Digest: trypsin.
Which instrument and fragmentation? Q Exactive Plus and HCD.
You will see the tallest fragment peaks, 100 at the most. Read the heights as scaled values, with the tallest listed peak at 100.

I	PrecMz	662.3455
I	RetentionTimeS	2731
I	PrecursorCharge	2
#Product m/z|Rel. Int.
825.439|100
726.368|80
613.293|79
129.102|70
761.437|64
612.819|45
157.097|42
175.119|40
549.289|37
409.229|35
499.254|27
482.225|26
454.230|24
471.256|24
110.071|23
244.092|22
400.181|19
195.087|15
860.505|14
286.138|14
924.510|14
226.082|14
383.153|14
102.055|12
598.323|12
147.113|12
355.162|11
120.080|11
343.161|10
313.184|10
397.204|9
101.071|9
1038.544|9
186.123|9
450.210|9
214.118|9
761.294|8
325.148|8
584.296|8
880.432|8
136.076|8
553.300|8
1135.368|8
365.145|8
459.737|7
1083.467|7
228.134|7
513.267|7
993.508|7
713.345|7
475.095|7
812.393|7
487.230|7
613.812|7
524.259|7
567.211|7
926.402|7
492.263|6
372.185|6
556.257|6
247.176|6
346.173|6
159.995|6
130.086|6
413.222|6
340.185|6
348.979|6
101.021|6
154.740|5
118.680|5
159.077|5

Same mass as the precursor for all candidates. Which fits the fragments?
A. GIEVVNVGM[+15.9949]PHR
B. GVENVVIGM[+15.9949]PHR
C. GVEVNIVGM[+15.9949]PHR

B

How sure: high
Assignments: 175.12 y1, 409.23 y3, 556.26 y4, 613.29 y5, 726.37 y6, 825.44 y7, 413.22 y7++, 924.51 y8, 1038.54 y9, 584.30 y10++, 157.10 b2, 286.14 b3, 400.18 b4, 499.25 b5, 598.32 b6, 492.26 y4-CH4SO, 549.29 y5-CH4SO, 761.44 y7-CH4SO, 860.51 y8-CH4SO, 383.15 b4-NH3, 482.23 b5-NH3, 129.10 a2, 372.19 a4, 471.26 a5, 186.12 internal NV-CO, 214.12 internal NV, 226.08 internal EN-H2O, 244.09 internal EN, 313.18 internal NVV, 325.15 internal VEN-H2O, 343.16 internal VEN, 102.06 immonium E, 110.07 immonium H